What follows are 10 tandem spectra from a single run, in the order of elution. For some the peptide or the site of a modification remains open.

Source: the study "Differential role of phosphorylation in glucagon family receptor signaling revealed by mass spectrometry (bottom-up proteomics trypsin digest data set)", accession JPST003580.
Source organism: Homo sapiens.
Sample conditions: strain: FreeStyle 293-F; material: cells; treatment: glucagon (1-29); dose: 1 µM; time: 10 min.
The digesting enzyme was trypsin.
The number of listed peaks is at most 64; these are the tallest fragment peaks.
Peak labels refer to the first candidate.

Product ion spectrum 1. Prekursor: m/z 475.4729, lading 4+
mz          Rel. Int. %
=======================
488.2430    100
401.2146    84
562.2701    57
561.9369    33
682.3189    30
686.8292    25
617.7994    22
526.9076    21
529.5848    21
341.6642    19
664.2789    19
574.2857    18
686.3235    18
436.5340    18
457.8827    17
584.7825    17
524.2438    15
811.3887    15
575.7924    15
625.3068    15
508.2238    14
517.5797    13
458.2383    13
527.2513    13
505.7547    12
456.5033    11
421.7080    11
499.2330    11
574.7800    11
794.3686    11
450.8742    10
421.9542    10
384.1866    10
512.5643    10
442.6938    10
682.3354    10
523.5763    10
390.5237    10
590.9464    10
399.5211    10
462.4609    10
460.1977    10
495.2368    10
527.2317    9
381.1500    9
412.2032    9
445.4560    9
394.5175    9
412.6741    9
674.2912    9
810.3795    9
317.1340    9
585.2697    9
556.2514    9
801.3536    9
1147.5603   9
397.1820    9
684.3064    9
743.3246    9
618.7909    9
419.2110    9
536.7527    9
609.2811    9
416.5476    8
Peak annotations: 401.2146 [y(3)]; 488.2430 [y(4)]; 682.3189 [y(5)]; 341.6642 [y(5)^2]; 810.3795 [y(6)]; 505.7547 [y(8)^2]; 1147.5603 [y(9)]; 574.2857 [y(9)^2]; 617.7994 [y(10)^2]; 412.2032 [y(10)^3]; 686.3235 [y(11)^2]; 457.8827 [y(11)^3]; 529.5848 [y(13)^3]; 561.9369 [y(14)^3]; 609.2811 [b(11)^2]; 384.1866 [y(3)-NH3]; 397.1820 [y(6)-NH3^2]; 536.7527 [b(10)-NH3^2]; 562.2701 [y(14)^3+i]; 686.8292 [y(11)^2+i]
Suggested sequence: NTPSQHSHSIQH[Carbamidomethyl]SPER
Confidence: 0.75
Also possible: another sequence or form (confidence 0.25)

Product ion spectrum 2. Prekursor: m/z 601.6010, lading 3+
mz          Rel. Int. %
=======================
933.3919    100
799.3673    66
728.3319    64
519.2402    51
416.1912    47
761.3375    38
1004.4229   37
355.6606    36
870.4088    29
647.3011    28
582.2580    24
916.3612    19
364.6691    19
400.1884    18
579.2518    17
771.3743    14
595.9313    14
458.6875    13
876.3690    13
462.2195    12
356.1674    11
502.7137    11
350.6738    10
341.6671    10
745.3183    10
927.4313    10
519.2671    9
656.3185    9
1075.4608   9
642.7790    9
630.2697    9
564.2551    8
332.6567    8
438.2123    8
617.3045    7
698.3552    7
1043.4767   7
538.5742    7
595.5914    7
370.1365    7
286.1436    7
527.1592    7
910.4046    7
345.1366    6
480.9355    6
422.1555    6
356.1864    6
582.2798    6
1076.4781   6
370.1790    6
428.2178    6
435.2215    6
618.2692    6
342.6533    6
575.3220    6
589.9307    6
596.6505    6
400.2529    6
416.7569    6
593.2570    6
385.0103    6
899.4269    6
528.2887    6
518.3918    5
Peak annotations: 462.2195 [y(4)]; 519.2402 [y(5)]; 647.3011 [y(6)]; 761.3375 [y(7)]; 876.3690 [y(8)]; 933.3919 [y(9)]; 1004.4229 [y(10)]; 502.7137 [y(10)^2]; 1075.4608 [y(11)]; 416.1912 [b(3)]; 728.3319 [b(6)]; 364.6691 [b(6)^2]; 799.3673 [b(7)]; 400.1884 [b(7)^2]; 870.4088 [b(8)]; 927.4313 [b(9)]; 642.7790 [b(12)^2]; 630.2697 [y(6)-NH3]; 916.3612 [y(9)-NH3]; 458.6875 [y(9)-NH3^2]; 593.2570 [y(12)-H2O^2]; 582.2580 [b(5)-H2O]; 355.6606 [b(6)-H2O^2]; 910.4046 [b(9)-NH3]; 771.3743 [a(7)]; 899.4269 [a(9)]; 595.5914 [prec-H2O^3]; 595.9313 [prec-NH3^3]
Suggested sequence: [Carbamidomethyl]-DSRPSQAAGDNQGDEAK
Confidence: 0.70
Also possible: another sequence or form (confidence 0.30)

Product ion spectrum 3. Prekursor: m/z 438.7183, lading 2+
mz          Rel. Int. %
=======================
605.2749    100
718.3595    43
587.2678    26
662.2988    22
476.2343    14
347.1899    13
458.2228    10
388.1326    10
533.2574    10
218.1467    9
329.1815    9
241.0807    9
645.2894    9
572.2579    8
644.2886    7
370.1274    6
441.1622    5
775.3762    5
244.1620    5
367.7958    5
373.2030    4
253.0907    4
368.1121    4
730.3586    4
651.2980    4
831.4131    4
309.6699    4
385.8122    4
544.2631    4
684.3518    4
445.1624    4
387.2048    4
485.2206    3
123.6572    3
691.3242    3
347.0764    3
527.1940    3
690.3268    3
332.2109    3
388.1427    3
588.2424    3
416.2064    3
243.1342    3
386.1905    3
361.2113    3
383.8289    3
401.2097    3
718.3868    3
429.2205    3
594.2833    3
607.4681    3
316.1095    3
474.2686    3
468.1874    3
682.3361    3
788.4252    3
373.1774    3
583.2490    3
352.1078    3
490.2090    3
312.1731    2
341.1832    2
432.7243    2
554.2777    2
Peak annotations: 218.1467 [y(2)]; 347.1899 [y(3)]; 476.2343 [y(4)]; 605.2749 [y(5)]; 718.3595 [y(6)]; 401.2097 [b(3)]; 329.1815 [y(3)-H2O]; 458.2228 [y(4)-H2O]; 587.2678 [y(5)-H2O]; 588.2424 [y(5)-NH3]; 244.1620 [a(2)]; 373.2030 [a(3)]; 243.1342 [int. LE]; 388.1326 [int. EEE]
Suggested sequence: [Carbamidomethyl]-TLEEEAK
Confidence: 0.75
Also possible: another sequence or form (confidence 0.25)

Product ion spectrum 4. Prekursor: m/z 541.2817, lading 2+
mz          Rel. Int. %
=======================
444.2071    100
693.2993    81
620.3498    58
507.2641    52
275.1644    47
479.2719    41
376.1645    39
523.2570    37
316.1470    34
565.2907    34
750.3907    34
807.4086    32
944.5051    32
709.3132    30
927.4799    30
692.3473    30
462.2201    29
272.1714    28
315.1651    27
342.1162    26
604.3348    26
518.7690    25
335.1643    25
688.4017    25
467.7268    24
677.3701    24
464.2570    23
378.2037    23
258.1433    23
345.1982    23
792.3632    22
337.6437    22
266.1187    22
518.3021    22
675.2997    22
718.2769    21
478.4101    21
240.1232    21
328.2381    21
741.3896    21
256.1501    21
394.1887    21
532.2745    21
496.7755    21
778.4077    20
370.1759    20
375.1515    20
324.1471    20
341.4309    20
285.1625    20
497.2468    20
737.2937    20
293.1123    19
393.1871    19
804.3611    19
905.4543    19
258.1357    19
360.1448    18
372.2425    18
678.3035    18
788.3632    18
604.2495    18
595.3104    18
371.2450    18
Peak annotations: 462.2201 [y(3)]; 944.5051 [y(7)]; 394.1887 [b(3)]; 507.2641 [b(4)]; 620.3498 [b(5)]; 315.1651 [y(2)-H2O]; 316.1470 [y(2)-NH3]; 444.2071 [y(3)-H2O]; 927.4799 [y(7)-NH3]; 479.2719 [a(4)]; 532.2745 [prec-H2O^2]
Suggested sequence: HQQLLEE[Carbamidomethyl]K
Confidence: 0.20
Also possible: HQQLLE[Carbamidomethyl]EK (confidence 0.15); another sequence or form (confidence 0.65)
Localization is not certain.

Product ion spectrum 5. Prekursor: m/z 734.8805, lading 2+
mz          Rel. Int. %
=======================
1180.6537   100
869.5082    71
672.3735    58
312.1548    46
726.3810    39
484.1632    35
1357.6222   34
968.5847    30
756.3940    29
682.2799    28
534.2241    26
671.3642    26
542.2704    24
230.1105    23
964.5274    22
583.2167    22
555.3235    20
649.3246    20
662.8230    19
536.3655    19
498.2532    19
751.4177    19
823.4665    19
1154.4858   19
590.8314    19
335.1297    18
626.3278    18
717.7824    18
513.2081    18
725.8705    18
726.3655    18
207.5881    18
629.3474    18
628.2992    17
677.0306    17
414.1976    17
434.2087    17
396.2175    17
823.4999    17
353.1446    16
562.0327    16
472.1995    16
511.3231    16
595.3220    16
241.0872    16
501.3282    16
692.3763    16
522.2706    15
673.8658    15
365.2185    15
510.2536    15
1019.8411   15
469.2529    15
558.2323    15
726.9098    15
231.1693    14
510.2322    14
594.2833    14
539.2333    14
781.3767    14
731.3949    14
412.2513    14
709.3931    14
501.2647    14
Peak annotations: 671.3642 [y(6)]; 869.5082 [y(8)]; 968.5847 [y(9)]; 1180.6537 [y(11)]; 590.8314 [y(11)^2]; 583.2167 [b(5)-NH3]; 682.2799 [b(6)-NH3]; 725.8705 [prec-H2O^2]; 726.3655 [prec-NH3^2]; 312.1548 [int. PDV]
Suggested sequence: QC[Carbamidomethyl]PDVVVAQIDPK
Confidence: 0.40
Also possible: another sequence or form (confidence 0.60)

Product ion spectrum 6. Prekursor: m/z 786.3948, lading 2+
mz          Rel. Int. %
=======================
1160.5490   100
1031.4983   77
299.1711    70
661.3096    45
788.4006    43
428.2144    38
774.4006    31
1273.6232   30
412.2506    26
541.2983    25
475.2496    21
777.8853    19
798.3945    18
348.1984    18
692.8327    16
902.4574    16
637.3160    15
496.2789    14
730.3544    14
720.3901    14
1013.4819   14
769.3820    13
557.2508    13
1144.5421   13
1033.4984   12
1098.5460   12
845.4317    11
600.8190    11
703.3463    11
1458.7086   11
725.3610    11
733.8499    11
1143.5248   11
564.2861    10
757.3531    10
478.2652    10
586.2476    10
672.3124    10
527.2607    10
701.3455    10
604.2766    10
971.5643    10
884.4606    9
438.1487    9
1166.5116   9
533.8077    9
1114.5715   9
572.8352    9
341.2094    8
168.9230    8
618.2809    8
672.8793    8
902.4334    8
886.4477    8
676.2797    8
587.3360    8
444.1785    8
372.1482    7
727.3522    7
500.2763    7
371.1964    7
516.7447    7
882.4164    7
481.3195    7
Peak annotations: 475.2496 [y(4)]; 661.3096 [y(5)]; 774.4006 [y(6)]; 902.4574 [y(7)]; 1031.4983 [y(8)]; 1160.5490 [y(9)]; 1273.6232 [y(10)]; 637.3160 [y(10)^2]; 701.3455 [y(11)^2]; 1458.7086 [y(12)]; 299.1711 [b(3)]; 412.2506 [b(4)]; 541.2983 [b(5)]; 798.3945 [b(7)]; 1013.4819 [y(8)-H2O]; 1143.5248 [y(9)-NH3]; 692.8327 [y(11)-NH3^2]; 777.8853 [prec-NH3^2]; 428.2144 [int. QLE[Carbamidomethyl]]
Suggested sequence: IGQLEEQLE[Carbamidomethyl]QEAK
Confidence: 0.75
Also possible: another sequence or form (confidence 0.25)

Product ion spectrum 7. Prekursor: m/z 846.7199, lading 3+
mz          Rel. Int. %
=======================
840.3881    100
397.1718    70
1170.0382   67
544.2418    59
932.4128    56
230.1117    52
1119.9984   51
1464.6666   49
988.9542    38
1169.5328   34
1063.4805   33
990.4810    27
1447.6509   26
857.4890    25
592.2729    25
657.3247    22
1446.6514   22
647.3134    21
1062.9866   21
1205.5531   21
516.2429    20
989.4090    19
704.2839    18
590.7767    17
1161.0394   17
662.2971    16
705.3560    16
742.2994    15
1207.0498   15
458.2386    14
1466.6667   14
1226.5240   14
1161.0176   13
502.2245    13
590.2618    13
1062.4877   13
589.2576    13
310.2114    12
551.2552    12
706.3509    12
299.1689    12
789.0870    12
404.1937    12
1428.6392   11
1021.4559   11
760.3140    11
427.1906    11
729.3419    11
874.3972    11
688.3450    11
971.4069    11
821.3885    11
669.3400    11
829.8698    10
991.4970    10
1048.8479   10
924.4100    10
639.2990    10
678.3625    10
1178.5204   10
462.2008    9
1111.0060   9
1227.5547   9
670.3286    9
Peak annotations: 1063.4805 [y(9)]; 1226.5240 [y(10)]; 932.4128 [y(16)^2]; 988.9542 [y(17)^2]; 1062.4877 [y(18)^2]; 1119.9984 [y(19)^2]; 1169.5328 [y(20)^2]; 299.1689 [b(3)]; 1111.0060 [y(19)-H2O^2]; 1161.0176 [y(20)-NH3^2]; 397.1718 [b(4)-NH3]; 544.2418 [b(5)-NH3]; 657.3247 [b(6)-NH3]; 590.7767 [b(11)-H2O^2]; 647.3134 [b(12)-H2O^2]; 729.3419 [b(13)-NH3^2]; 840.3881 [prec-H2O^3]; 1062.9866 [y(18)^2+i]; 1170.0382 [y(20)^2+i]
Suggested sequence: QAVDFLSNEGHIYSTVDDDHFK selected as M+1
Confidence: 0.30
Also possible: Q[Deamidated]AVDFLSNEGHIYSTVDDDHFK (confidence 0.30); another sequence or form (confidence 0.40)

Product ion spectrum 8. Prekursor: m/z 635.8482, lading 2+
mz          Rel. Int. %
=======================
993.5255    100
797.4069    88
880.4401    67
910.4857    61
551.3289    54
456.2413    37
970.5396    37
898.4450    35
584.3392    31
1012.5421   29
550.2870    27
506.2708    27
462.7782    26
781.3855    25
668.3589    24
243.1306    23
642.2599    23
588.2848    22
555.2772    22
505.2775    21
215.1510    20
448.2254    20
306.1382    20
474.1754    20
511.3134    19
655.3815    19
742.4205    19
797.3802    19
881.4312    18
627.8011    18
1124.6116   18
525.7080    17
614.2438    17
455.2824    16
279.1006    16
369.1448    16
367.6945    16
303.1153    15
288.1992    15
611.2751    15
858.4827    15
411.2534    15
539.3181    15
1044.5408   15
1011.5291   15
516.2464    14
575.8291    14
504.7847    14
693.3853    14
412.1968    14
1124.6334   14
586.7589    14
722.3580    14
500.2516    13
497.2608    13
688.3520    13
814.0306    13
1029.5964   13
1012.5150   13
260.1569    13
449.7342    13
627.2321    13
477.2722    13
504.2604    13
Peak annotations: 260.1569 [y(2)]; 411.2534 [b(4)]; 539.3181 [b(5)]; 668.3589 [b(6)]; 797.4069 [b(7)]; 910.4857 [b(8)]; 1011.5291 [b(9)]; 1124.6116 [b(10)]; 243.1306 [y(2)-NH3]; 993.5255 [b(9)-H2O]; 555.2772 [int. PLSQE]
Suggested sequence: IPLSQEEITLQ
Confidence: 0.99
Intensity explained: 27% | Bond coverage: 7 of 10 | Protein's organism: Homo sapiens

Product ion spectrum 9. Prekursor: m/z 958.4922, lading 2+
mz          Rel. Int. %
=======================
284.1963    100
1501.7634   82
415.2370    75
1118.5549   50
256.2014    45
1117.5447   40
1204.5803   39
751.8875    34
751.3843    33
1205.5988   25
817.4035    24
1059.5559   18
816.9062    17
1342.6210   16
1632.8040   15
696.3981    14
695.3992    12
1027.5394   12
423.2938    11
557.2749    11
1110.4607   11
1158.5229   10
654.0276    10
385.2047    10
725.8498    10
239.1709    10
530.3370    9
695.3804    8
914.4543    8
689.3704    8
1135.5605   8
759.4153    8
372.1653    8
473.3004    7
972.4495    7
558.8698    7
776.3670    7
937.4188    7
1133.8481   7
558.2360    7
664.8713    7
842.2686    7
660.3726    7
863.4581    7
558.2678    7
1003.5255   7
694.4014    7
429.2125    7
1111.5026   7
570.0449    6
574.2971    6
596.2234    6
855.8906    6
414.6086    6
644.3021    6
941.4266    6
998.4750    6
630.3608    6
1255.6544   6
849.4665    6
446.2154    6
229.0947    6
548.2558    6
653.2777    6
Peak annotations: 473.3004 [y(4)]; 530.3370 [y(5)]; 1117.5447 [y(10)]; 1204.5803 [y(11)]; 1501.7634 [y(14)]; 751.3843 [y(14)^2]; 1632.8040 [y(15)]; 816.9062 [y(15)^2]; 284.1963 [b(2)]; 415.2370 [b(3)]; 694.4014 [b(6)-H2O]; 256.2014 [a(2)]; 751.8875 [y(14)^2+i]; 817.4035 [y(15)^2+i]; 1118.5549 [y(10)+i]
Suggested sequence: [Carbamidomethyl]-ILMPSLSPTMEEGNIVK
Confidence: 0.35
Also possible: another sequence or form (confidence 0.65)

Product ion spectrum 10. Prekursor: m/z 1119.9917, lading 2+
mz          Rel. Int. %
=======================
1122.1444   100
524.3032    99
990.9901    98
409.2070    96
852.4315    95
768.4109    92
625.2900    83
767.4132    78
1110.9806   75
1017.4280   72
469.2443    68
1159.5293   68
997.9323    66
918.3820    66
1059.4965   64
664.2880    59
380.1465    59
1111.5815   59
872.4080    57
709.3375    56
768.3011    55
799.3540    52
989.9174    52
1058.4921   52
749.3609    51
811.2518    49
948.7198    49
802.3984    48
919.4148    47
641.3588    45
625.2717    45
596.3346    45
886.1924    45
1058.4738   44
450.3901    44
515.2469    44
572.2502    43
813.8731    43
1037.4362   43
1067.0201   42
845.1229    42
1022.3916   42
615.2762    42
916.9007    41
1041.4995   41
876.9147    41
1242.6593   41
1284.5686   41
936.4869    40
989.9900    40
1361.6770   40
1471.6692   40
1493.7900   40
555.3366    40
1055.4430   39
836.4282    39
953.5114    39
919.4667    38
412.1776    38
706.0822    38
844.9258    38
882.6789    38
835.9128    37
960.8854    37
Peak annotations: 409.2070 [y(4)]; 625.2900 [y(6)]; 709.3375 [b(6)]; 872.4080 [b(7)]; 1058.4921 [b(8)]; 1159.5293 [b(9)]; 799.3540 [b(12)-NH3^2]; 1017.4280 [b(16)-NH3^2]; 1110.9806 [prec-H2O^2]; 1059.4965 [b(8)+i]
Suggested sequence: SIGHQWYWTYEYTDYGGL
Confidence: 0.75
Also possible: another sequence or form (confidence 0.25)